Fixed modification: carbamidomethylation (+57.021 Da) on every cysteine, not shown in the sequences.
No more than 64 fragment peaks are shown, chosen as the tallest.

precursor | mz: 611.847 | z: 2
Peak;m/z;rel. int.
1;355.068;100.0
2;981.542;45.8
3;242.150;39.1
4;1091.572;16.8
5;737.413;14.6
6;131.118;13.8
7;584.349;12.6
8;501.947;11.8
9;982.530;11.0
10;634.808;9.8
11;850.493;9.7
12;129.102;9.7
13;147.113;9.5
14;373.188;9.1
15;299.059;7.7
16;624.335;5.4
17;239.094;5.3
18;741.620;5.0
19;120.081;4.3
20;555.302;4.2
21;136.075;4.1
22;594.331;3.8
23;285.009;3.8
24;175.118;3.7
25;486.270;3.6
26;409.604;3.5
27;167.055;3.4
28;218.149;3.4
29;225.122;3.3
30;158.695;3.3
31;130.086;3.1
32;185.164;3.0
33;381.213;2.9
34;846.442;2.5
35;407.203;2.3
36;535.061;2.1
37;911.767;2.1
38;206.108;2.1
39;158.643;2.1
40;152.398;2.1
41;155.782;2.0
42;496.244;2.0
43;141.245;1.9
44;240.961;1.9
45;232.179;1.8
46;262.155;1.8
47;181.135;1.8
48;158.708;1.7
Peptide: LQMILKDYAK
Estimated confidence: very high, 99%
Close rivals: none close
Molecular formula: C56H95N13O15S
Monoisotopic mass: 1221.6791 Da
Explained intensity: 44%
Bonds covered: 9 of 9
Protein's organism: Homo sapiens
Measured neutral mass: 1221.679 Da
Order not shown by the fragments: none
Marked peaks:
981.542 → y8
242.150 → b2
1091.572 → y9-H2O
737.413 → y6
850.493 → y7
129.102 → y1-H2O
147.113 → y1
373.188 → b3
624.335 → y5
555.302 → y9++
136.075 → immonium Y
486.270 → b4
218.149 → y2
225.122 → b2-NH3
130.086 → y1-NH3
381.213 → y3
496.244 → y4

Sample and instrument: Sampled organism(s): Homo sapiens. DSP-crosslinked HCT116 lysates; antibody pull-down on protein G magnetic beads, on-column trypsin digestion, C18 StageTips; 50 cm PepMap column, 140 min gradient, Q Exactive Plus, data-dependent top-10 HCD; MaxQuant/Andromeda peak lists. Conditions of this sample: strain: HCT116; material: cells; treatment: DSP crosslinking; extract: immunoprecipitation, on-bead tryptic digest. Cleavage enzyme: trypsin. MS instrument: Q Exactive Plus. Note that fragments of known charge are reported as if singly charged.